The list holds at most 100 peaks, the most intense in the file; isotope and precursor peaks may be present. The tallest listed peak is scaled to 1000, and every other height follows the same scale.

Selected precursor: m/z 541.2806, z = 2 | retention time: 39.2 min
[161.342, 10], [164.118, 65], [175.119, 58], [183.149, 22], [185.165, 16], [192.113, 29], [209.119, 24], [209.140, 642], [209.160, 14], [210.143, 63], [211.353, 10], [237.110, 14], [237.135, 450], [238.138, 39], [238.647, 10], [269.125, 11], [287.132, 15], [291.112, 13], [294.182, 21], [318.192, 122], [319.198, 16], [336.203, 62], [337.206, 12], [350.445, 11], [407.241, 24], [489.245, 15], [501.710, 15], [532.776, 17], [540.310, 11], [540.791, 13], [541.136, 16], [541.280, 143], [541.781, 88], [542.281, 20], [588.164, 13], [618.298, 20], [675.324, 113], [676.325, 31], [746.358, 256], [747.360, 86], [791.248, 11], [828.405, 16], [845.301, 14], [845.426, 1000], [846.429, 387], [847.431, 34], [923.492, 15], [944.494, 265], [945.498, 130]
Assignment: HVVAGGWAER
Certainty: confident
Chemical formula: C48H72N16O13; Intensity explained: 91%; Bonds covered: 6 of 9; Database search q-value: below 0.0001; Protein match: S-adenosylmethionine synthase (metK, O67222); Position in protein: 279-288; Protein's organism: Aquifex aeolicus; Stretches of unproven order: G6-E9
Assignments:
175.12 → y1+
209.14 → a2+
210.14 → a2+ isotope
237.14 → b2+
238.14 → b2+ isotope
287.13 → y2-NH3+
318.19 → b3-H2O+
319.20 → b3-H2O+ isotope
336.20 → b3+
337.21 → b3+ isotope
407.24 → b4+
541.28 → parent++
541.78 → parent++ isotope
542.28 → parent++ 2nd isotope
618.30 → y5+
675.32 → y6+
676.33 → y6+ isotope
746.36 → y7+
747.36 → y7+ isotope
828.41 → y8-NH3+
845.43 → y8+
846.43 → y8+ isotope
847.43 → y8+ 2nd isotope
944.49 → y9+
945.50 → y9+ isotope

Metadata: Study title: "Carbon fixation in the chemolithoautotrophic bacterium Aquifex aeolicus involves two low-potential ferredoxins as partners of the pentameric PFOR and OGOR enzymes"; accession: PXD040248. Material from Aquifex aeolicus was analysed. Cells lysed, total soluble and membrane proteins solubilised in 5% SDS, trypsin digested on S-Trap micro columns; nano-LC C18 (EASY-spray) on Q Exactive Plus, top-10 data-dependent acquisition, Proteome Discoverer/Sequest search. Sample details: strain: VF5; material: cells; medium: SME mineral medium with H2/CO2 and thiosulfate; time: late exponential phase; extract: soluble fraction. Proteolysis: trypsin. These are HCD spectra.